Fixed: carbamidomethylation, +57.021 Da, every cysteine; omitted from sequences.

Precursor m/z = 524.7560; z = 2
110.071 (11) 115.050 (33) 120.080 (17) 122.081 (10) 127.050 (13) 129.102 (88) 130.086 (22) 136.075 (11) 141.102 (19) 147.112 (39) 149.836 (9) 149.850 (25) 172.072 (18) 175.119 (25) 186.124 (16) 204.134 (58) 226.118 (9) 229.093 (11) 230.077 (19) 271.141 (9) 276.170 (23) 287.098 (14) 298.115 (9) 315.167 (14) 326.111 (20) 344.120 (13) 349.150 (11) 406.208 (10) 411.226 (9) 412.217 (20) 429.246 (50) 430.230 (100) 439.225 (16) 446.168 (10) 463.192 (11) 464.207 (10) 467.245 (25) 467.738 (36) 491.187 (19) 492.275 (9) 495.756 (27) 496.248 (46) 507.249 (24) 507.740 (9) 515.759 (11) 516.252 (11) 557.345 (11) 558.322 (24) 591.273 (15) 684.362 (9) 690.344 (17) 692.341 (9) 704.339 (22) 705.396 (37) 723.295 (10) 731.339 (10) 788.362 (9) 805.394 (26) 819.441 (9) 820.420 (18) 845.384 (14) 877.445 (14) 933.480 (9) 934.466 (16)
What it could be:
1. GGGGDFKPQ(+0.98)GK	very high, 98%
PTMs: deamidation on Q9 | Molecular formula: C45H69N13O16 | Matched intensity: 61% | Bond coverage: 9 of 10 | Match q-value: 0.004 | Protein's organism: Mus musculus | Observed mass: 1047.497 Da | Order not shown by the fragments: P8-Q9
Fragment annotation: y4 at 430.230, y1-H2O at 129.102, y2 at 204.134, y10++ at 496.248, y1 at 147.112, y6 at 705.396, y9++ at 467.738, b2 at 115.050, y5 at 558.322, FK internal at 276.170, y1-NH3 at 130.086, b5-H2O at 326.111, y4-H2O at 412.217, GGD internal at 230.077, b6 at 491.187, y7 at 820.420, b3 at 172.072, Imm-F at 120.080, y9 at 934.466, y2-H2O at 186.124, y8++ at 439.225, y8 at 877.445, b9 at 845.384, y3-H2O at 315.167, GGGD internal at 287.098, b5 at 344.120, prec-H2O++ at 515.759, prec-NH3++ at 516.252, a6 at 463.192, b4 at 229.093

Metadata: This sample is of Mus musculus origin. Sample conditions: material: liver tissue; health: tumour-adjacent tissue. The digestion used trypsin. Spectra from Orbitrap Fusion, fragmentation method HCD.